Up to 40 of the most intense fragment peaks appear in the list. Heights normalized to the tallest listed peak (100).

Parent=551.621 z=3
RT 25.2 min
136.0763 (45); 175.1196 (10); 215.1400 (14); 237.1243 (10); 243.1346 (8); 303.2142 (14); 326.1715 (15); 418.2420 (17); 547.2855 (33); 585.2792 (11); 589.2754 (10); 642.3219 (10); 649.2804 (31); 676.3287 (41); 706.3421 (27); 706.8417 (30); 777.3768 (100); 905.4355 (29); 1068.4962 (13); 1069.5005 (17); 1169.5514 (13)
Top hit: IKELTYQTEEDRK 99%
Molecular formula: C71H117N19O26
Theoretical neutral mass: 1651.8417 Da
Protein match: Myosin-7 (Myh7, Q91Z83)
Residues: 1847-1859
Protein's organism: Mus musculus
Measured neutral mass: 1651.841 Da
Annotation:
m/z 136.0763: immonium Y
m/z 215.1400: int(LT)
m/z 243.1346: int(EL)
m/z 303.2142: y(2)
m/z 418.2420: y(3)
m/z 547.2855: y(4)
m/z 585.2792: y(9) 2+
m/z 676.3287: y(5)
m/z 706.3421: y(11) 2+
m/z 706.8417: y(11) 2+ iso1
m/z 777.3768: y(6)
m/z 905.4355: y(7)
m/z 1068.4962: y(8)
m/z 1069.5005: y(8) iso1
m/z 1169.5514: y(9)

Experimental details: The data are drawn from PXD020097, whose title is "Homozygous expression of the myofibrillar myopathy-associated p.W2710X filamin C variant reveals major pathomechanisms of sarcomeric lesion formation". Species of origin: Mus musculus. Conditions of this sample: material: soleus muscle fiber sarcoplasm, laser-microdissected; extract: tryptic digest. The digestion used trypsin. MS/MS acquired on Q Exactive.